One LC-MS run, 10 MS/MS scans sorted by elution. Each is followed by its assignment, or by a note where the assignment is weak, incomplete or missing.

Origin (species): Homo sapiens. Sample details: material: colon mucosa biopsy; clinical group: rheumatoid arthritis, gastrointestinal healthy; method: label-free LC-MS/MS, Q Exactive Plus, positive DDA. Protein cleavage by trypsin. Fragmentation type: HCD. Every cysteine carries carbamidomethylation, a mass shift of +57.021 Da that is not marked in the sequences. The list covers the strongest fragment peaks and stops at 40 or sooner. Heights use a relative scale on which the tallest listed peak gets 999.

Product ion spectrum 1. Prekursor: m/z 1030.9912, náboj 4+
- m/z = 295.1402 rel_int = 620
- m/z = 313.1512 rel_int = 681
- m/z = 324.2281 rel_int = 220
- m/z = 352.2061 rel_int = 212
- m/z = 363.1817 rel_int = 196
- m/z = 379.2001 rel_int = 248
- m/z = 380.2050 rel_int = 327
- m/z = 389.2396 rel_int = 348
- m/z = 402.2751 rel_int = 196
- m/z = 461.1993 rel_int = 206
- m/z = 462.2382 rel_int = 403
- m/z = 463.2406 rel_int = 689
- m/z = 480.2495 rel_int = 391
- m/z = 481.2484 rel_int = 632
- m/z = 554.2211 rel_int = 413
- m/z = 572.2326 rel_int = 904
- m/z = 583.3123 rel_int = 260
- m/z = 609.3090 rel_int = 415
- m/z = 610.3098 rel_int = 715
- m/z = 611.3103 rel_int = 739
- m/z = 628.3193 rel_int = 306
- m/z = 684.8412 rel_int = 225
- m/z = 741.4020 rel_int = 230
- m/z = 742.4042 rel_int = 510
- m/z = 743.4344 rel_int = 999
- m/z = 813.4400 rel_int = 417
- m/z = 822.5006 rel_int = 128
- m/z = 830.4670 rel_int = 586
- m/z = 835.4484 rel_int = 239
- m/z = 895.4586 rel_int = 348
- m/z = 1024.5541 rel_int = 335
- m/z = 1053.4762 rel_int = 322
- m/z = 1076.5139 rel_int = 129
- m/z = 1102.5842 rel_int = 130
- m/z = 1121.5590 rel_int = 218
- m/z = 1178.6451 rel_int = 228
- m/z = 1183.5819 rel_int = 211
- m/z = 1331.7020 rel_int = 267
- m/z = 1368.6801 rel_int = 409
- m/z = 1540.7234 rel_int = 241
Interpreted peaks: 295.14 (internal PSQ-H2O) | 313.15 (internal PSQ) | 324.23 (internal PLL) | 363.18 (internal PQH) | 389.24 (y3) | 554.22 (b6-H2O) | 572.23 (b6) | 684.84 (y14²⁺) | 743.43 (y7) | 813.44 (y8-NH3) | 830.47 (y8) | 895.46 (b9) | 1024.55 (y10) | 1183.58 (y33³⁺) | 1368.68 (y14) | 1540.72 (y16)
Best match: SGDPSQPLLPQHSSLETQLFCEQGDGGTEGHSPSGILEK with an M+1 precursor 55%

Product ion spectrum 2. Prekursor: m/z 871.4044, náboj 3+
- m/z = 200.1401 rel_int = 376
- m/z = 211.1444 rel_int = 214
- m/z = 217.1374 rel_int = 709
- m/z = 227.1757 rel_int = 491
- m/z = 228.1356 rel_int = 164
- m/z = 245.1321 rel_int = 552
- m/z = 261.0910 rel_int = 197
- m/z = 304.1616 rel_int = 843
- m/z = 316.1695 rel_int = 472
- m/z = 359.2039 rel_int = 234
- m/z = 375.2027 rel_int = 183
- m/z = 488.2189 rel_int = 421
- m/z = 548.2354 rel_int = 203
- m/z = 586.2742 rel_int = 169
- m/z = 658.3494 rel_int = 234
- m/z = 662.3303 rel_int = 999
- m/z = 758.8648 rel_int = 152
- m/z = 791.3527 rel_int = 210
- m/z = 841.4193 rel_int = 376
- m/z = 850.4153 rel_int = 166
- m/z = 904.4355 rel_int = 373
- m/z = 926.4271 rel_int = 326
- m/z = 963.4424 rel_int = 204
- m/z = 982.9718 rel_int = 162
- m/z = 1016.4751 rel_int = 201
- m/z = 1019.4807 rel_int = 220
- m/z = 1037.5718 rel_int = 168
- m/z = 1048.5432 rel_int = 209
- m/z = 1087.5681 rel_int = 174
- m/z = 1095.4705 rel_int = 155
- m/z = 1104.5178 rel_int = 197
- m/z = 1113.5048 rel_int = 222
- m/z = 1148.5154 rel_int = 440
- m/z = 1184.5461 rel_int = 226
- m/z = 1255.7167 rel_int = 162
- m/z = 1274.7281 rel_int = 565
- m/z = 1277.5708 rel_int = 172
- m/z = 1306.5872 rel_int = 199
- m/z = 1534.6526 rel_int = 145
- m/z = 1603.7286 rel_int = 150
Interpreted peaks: 217.14 (a2) | 245.13 (b2) | 304.16 (y2) | 316.17 (b3) | 548.24 (y4) | 791.35 (y6) | 904.44 (y7) | 926.43 (y15²⁺) | 982.97 (y16²⁺) | 1019.48 (y8) | 1104.52 (y18-NH3²⁺) | 1148.52 (y9) | 1603.73 (y13)
Best match: LMAAMEIFTAQQQEDIKDEDER with an M+1 precursor 60% / LMAAMEIFTAQQQ[Deamidated]EDIKDEDER 25%
The 1 Da shift has two readings: isotope or deamidation.
Protein's organism: Homo sapiens

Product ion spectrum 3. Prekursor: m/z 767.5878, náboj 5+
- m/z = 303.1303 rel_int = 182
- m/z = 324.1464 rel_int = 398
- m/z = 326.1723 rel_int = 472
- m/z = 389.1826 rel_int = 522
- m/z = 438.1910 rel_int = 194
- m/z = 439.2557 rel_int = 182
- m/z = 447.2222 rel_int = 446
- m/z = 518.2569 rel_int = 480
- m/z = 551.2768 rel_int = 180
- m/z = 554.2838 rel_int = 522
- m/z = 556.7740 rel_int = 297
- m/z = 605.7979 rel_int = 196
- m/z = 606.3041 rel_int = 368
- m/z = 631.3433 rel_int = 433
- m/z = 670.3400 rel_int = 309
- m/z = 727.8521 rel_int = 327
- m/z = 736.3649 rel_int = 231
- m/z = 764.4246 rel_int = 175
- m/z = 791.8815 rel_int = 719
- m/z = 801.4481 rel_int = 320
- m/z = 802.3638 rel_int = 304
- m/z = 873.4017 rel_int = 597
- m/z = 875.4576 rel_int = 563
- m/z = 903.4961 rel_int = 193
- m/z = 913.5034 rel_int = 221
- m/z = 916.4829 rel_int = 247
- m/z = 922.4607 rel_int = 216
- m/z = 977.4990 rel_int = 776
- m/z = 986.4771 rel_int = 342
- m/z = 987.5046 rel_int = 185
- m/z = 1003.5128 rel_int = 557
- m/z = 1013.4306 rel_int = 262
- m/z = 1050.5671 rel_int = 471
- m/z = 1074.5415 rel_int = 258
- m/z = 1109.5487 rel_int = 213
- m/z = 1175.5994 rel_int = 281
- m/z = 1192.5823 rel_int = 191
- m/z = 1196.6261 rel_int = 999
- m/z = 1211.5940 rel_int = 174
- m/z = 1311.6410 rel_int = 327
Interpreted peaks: 324.15 (b2) | 326.17 (internal PVE) | 389.18 (internal QPY) | 438.19 (b3) | 439.26 (internal LPVE) | 447.22 (b12³⁺) | 551.28 (b4) | 554.28 (internal PVEID) | 556.77 (b10²⁺) | 606.30 (b11²⁺) | 670.34 (b12²⁺) | 727.85 (b13²⁺) | 791.88 (b14²⁺) | 802.36 (y7) | 873.40 (y8) | 875.46 (y16²⁺) | 986.48 (y9) | 987.50 (b26³⁺) | 1196.63 (y11) | 1211.59 (b11) | 1311.64 (y12)
Best match: WHNLPAHQGAVQDQPYQLPVEIDPLIASNTGMHR with an M+1 precursor 85%
Elemental formula: C170H258N50O50S
Protein's organism: Homo sapiens
Order not shown by the fragments: W1-H2, P5-A10, P15-L18, P19-I22, P24-L25, S28-R34
Probable second peptide in the scan: SSGAYGGGYGGVLTASDGLLAGNEK (3+, m/z 767.71): 303.13 (b4) | 518.26 (y5) | 631.34 (y6) | 801.45 (y8) | 1003.51 (y10) | 1013.43 (b12) | 1074.54 (y11) | 1175.60 (y12)

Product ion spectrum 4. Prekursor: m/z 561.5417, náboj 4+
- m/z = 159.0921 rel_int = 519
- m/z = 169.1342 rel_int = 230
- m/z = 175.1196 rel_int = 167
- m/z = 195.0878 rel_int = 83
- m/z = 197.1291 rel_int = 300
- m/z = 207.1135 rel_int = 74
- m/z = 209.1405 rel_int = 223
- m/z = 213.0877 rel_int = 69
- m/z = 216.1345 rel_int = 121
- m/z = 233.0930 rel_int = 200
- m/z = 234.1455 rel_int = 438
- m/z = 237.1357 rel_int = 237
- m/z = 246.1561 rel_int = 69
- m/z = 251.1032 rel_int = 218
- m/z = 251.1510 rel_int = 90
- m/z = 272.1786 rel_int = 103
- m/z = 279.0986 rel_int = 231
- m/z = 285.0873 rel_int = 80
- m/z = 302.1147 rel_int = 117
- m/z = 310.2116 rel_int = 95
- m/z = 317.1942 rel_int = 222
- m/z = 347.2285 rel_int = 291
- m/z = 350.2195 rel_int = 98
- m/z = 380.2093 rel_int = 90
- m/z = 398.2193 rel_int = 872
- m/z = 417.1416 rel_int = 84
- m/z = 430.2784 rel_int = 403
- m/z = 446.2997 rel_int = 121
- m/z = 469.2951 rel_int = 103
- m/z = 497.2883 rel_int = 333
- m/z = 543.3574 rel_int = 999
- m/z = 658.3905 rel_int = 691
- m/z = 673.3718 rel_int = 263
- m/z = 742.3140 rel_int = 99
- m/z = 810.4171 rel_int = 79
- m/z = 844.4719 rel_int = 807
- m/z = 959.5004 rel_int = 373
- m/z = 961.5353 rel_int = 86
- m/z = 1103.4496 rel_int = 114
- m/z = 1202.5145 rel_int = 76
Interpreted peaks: 159.09 (immonium W) | 175.12 (y1) | 246.16 (y2) | 251.10 (internal YD-CO) | 279.10 (internal YD) | 302.11 (internal DW) | 317.19 (y3) | 417.14 (internal DWD) | 430.28 (y4) | 543.36 (y5) | 658.39 (y6) | 844.47 (y7) | 959.50 (y8)
Best match: [Acetyl]-KLGEFFQTKYDWDLLAAR 90%
Elemental formula: C106H155N25O29
Protein's organism: Homo sapiens
Order not shown by the fragments: K1-Y10

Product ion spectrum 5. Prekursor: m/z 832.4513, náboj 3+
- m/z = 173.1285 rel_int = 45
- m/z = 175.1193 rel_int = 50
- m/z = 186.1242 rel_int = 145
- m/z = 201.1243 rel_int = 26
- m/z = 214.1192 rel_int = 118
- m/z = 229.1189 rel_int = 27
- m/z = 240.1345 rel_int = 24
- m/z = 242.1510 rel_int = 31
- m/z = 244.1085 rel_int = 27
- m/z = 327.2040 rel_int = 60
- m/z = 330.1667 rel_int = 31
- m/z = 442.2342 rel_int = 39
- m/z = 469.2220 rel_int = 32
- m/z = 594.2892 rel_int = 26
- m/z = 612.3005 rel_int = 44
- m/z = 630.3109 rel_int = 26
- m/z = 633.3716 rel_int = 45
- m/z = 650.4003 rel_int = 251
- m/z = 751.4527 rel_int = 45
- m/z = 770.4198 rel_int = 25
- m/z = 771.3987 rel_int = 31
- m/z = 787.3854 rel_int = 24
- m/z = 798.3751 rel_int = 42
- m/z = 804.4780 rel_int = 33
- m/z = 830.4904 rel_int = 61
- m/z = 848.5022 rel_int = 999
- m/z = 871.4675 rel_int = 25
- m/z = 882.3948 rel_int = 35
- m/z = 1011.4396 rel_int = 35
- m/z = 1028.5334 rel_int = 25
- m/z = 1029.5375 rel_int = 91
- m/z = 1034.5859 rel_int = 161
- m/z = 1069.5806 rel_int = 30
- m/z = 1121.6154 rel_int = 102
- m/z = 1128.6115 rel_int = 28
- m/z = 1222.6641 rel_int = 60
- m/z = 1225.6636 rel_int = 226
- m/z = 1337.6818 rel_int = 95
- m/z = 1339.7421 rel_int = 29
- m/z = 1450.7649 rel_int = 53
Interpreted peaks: 173.13 (a2) | 175.12 (y1) | 201.12 (b2) | 770.42 (y6) | 787.39 (b7) | 871.47 (y7) | 1028.53 (b9) | 1029.54 (y9) | 1128.61 (y10) | 1225.66 (y11)
Best match: SLKDEDVLQKLPVGTTATLYFR with an M+1 precursor 65% / SLKDEDVLQ[Deamidated]KLPVGTTATLYFR 25%
The 1 Da shift has two readings: isotope or deamidation.
Protein's organism: Homo sapiens

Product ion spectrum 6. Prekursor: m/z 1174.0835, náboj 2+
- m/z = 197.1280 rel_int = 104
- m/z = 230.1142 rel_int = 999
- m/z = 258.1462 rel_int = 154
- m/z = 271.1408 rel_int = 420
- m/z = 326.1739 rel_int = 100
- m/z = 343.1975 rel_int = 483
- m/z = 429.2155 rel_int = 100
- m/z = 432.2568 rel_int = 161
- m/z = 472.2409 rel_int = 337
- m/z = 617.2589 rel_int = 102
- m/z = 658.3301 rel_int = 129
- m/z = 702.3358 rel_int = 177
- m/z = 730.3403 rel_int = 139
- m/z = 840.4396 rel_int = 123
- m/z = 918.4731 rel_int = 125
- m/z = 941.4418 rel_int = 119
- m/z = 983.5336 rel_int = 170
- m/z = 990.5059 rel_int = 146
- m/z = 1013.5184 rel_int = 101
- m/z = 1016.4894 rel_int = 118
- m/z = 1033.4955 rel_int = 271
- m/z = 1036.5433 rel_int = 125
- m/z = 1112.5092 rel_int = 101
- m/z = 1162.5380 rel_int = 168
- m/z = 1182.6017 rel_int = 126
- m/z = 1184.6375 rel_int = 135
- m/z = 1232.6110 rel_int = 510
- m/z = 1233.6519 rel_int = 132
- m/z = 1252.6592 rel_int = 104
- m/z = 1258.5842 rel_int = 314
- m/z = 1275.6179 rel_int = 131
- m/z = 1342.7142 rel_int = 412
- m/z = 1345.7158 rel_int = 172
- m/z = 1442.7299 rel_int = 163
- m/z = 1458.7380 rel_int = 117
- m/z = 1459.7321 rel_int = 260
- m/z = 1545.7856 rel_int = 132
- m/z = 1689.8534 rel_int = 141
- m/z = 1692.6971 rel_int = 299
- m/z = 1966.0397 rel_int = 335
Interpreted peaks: 230.11 (b2) | 258.15 (y2-H2O) | 326.17 (b3-NH3) | 343.20 (b3) | 429.22 (internal LEW) | 432.26 (y3) | 472.24 (b4) | 658.33 (b5) | 918.47 (y7) | 941.44 (b8-H2O) | 1033.50 (y8) | 1162.54 (y9) | 1258.58 (y10-NH3) | 1275.62 (y10) | 1442.73 (y12-NH3) | 1459.73 (y12) | 1689.85 (y14)
Best match: TQLEWTEAILEDEQTQRQ[Deamidated]K 80% / TQLEWTEAILEDEQTQ[Deamidated]RQK 10% / TQLEWTEAILEDEQ[Deamidated]TQRQK 10%
Localization is not certain.
Protein's organism: Homo sapiens

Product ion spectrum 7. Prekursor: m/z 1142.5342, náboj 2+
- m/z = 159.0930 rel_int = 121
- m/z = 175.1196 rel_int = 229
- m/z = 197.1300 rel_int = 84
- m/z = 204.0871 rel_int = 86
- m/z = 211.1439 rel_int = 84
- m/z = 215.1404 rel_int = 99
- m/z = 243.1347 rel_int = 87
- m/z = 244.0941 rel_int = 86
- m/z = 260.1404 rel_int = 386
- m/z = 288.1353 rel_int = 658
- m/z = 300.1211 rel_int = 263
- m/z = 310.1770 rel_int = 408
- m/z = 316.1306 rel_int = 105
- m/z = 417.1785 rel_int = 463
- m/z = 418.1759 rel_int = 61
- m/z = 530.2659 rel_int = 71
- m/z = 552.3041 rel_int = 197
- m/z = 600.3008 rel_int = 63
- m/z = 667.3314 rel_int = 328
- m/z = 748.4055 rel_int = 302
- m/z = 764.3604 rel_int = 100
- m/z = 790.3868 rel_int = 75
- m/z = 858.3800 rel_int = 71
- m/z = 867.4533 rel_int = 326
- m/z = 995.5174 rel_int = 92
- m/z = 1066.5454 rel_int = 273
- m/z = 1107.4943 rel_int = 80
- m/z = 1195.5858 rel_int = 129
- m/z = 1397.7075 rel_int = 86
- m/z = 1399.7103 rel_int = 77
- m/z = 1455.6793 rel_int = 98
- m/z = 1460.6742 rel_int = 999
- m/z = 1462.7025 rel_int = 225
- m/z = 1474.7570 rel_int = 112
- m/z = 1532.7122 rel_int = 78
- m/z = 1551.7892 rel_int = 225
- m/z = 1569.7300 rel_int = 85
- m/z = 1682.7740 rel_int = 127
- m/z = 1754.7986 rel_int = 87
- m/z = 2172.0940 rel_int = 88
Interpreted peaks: 159.09 (immonium W) | 215.14 (internal EL-CO) | 243.13 (internal EL) | 260.14 (a2) | 288.14 (b2) | 310.18 (y2) | 316.13 (internal WE) | 417.18 (b3) | 530.27 (b4) | 552.30 (y4) | 667.33 (y5) | 867.45 (y7) | 995.52 (y8) | 1066.55 (y9) | 1195.59 (y10) | 1455.68 (y12) | 1569.73 (y13) | 1754.80 (y15)
Best match: TWELANNMQ[Deamidated]EAQSIDEIYK 80% / TWELANN[Deamidated]MQEAQSIDEIYK 10% / TWELANNMQEAQSIDEIYK with an M+1 precursor 10%
Protein's organism: Homo sapiens

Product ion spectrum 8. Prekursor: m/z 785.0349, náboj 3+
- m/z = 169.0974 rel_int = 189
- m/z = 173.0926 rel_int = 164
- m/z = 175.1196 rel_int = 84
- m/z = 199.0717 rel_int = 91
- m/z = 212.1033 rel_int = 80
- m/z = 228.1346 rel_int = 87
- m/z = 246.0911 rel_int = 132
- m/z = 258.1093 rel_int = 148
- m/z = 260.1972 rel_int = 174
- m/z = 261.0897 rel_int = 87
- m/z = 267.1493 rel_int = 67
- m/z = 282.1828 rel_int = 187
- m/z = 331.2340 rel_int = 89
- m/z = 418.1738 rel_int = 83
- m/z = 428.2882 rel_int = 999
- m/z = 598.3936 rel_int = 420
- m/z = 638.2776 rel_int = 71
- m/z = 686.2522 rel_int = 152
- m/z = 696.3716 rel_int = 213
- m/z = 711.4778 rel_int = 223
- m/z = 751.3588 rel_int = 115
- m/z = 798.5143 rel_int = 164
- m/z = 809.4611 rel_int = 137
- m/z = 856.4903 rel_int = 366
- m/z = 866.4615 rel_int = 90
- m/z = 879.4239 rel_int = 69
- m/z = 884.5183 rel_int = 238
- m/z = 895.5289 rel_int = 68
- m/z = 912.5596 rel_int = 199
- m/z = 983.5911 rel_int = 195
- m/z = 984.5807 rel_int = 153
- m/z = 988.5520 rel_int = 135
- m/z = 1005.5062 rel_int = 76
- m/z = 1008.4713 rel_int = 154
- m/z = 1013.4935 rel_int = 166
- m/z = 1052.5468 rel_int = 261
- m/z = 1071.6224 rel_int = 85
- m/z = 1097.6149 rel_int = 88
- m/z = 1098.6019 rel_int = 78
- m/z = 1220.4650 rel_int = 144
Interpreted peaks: 169.10 (internal PA) | 258.11 (internal EQ) | 260.20 (y2) | 261.09 (internal ME) | 282.18 (internal LPA) | 331.23 (y3) | 428.29 (y4) | 598.39 (y6) | 686.25 (b6-NH3) | 711.48 (y7) | 798.51 (y8) | 895.53 (y9-NH3) | 912.56 (y9) | 983.59 (y10) | 1097.61 (y11-NH3) | 1220.47 (b11-H2O)
Best match: QDMEQAMTSSEMANSLGLPALK with an M+1 precursor 75% / Q[Deamidated]DMEQAMTSSEMANSLGLPALK 10%
Protein's organism: Homo sapiens

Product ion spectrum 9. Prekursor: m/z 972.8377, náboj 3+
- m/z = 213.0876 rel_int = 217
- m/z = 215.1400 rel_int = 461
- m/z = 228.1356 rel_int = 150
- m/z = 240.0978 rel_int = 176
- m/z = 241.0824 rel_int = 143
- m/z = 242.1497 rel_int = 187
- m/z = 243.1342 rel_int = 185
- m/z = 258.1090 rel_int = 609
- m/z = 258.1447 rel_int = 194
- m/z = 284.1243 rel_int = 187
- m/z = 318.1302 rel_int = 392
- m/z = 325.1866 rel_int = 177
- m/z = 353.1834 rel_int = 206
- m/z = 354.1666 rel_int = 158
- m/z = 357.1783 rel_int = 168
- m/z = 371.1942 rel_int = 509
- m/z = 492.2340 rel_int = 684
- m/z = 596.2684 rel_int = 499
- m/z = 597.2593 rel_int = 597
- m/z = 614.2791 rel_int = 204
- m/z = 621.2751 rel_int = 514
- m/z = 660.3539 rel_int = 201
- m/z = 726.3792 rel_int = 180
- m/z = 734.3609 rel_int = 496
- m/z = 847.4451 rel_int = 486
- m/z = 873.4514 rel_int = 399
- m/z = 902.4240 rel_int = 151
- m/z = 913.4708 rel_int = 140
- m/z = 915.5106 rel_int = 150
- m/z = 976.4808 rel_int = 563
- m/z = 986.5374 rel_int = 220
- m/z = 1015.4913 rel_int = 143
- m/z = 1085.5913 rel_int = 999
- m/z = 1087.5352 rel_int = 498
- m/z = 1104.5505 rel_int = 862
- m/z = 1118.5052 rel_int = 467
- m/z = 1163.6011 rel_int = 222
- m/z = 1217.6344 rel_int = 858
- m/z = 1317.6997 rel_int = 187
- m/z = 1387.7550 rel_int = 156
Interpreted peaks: 215.14 (internal EL-CO) | 228.14 (internal LN) | 240.10 (b2-H2O) | 241.08 (b2-NH3) | 242.15 (internal LQ) | 243.13 (internal EL) | 258.11 (b2) | 258.14 (y2-H2O) | 353.18 (b3-H2O) | 354.17 (b3-NH3) | 357.18 (internal ELN) | 371.19 (b3) | 492.23 (y4) | 596.27 (b5-H2O) | 597.26 (b5-NH3) | 614.28 (b5) | 621.28 (y5) | 734.36 (y6) | 847.45 (y7) | 976.48 (y8) | 1087.54 (y9-NH3) | 1104.55 (y9) | 1217.63 (y10)
Best match: QELNEPPKQSTSFLVLQEILESEEK with an M+1 precursor 90%
Elemental formula: C128H207N31O46
Protein's organism: Homo sapiens
Order not shown by the fragments: Q1-E2, N4-E5, P6-V15, S22-K25

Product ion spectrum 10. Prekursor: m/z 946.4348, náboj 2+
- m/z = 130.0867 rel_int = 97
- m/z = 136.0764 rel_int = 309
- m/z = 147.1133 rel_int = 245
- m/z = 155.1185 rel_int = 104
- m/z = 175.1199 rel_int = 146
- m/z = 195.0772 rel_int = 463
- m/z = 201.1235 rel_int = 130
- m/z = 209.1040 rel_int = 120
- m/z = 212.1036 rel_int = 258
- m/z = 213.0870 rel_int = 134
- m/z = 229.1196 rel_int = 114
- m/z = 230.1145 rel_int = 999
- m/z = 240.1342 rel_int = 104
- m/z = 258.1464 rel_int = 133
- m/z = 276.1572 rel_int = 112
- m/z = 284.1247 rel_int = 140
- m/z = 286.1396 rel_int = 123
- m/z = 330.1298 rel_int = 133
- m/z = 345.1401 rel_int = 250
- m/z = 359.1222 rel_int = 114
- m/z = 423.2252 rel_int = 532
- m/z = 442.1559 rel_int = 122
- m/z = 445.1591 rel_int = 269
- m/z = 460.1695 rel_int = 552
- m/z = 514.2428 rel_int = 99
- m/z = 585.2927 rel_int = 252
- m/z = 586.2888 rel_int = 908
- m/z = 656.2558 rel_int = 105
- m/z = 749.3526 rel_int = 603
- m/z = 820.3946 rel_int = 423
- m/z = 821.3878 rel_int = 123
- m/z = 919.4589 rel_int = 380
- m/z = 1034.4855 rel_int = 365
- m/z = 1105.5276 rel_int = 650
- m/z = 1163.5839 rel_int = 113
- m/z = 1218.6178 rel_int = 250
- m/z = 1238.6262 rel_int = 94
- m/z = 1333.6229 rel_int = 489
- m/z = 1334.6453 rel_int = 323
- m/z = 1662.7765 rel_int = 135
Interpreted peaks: 130.09 (y1-NH3) | 136.08 (immonium Y) | 147.11 (y1) | 201.12 (internal DI-CO) | 212.10 (b2-H2O) | 213.09 (b2-NH3) | 229.12 (internal DI) | 230.11 (b2) | 258.15 (y2-H2O) | 276.16 (y2) | 286.14 (internal ADV) | 330.13 (internal N[Deamidated]DV) | 345.14 (b3) | 359.12 (internal QN[Deamidated]D) | 423.23 (y3) | 442.16 (b4-H2O) | 445.16 (internal N[Deamidated]DVD) | 460.17 (b4) | 586.29 (y4) | 656.26 (b6-H2O) | 749.35 (y5) | 820.39 (y6) | 919.46 (y7) | 1034.49 (y8) | 1105.53 (y9) | 1218.62 (y10)
Best match: TQN[Deamidated]DVDIADVAYYFEK 99%
Elemental formula: C85H122N18O31
Protein's organism: Homo sapiens
Order not shown by the fragments: T1-Q2, V5-D6